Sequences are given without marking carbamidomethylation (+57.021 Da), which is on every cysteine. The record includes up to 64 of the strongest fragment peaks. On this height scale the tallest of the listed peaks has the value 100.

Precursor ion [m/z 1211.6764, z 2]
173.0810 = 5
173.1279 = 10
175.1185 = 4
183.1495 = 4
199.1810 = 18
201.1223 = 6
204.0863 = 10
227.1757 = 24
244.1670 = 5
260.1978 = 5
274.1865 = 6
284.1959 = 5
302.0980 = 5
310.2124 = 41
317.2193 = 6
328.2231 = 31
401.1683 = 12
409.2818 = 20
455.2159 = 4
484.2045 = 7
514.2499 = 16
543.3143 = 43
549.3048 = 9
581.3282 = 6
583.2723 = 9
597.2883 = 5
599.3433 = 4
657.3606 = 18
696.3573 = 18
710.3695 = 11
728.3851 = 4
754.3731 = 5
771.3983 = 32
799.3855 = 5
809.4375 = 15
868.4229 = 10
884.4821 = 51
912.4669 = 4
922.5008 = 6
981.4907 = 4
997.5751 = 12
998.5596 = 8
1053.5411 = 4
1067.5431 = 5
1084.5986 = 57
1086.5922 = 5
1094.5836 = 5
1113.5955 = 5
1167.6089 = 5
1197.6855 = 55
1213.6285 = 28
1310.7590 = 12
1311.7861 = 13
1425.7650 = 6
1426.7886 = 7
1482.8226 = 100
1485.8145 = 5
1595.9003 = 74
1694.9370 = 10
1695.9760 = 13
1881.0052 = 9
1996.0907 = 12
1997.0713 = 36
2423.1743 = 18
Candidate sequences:
- IITVN(deam)GEVLGDILSILNNPEGIK, 99%
Modifications: deamidation on N5
Chemical formula: C108H184N26O36
Calculated monoisotopic mass: 2421.3367 Da
Mass error: +0.7 ppm
From protein: Complement C5 (c5, E7FCV2)
Measured neutral mass: 2421.338 Da
Labelled peaks:
TV-CO internal: 173.1279
a2: 199.1810
TV internal: 201.1223
b2: 227.1757
y2: 260.1978
N(deam)GE internal: 302.0980
b3-H2O: 310.2124
y3: 317.2193
b3: 328.2231
VN(deam)GE internal: 401.1683
b4-H2O: 409.2818
y5: 543.3143
b6-H2O: 581.3282
b6: 599.3433
y6: 657.3606
b7-H2O: 710.3695
b7: 728.3851
y7-NH3: 754.3731
y7: 771.3983
b8-H2O: 809.4375
y8: 884.4821
b10: 997.5751
y10: 1084.5986
b11-H2O: 1094.5836
y11: 1197.6855
y12: 1310.7590
b14: 1425.7650
y14: 1482.8226
y15: 1595.9003
y18: 1881.0052
y19: 1996.0907

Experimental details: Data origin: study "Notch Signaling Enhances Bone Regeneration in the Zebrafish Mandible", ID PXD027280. Organism of origin: Danio rerio. Conditions of this sample: material: regenerating mandible tissue. Proteolysis: trypsin. Spectra from Q Exactive HF. Processing: isotope clusters collapsed and converted to charge 1; other peaks left as measured.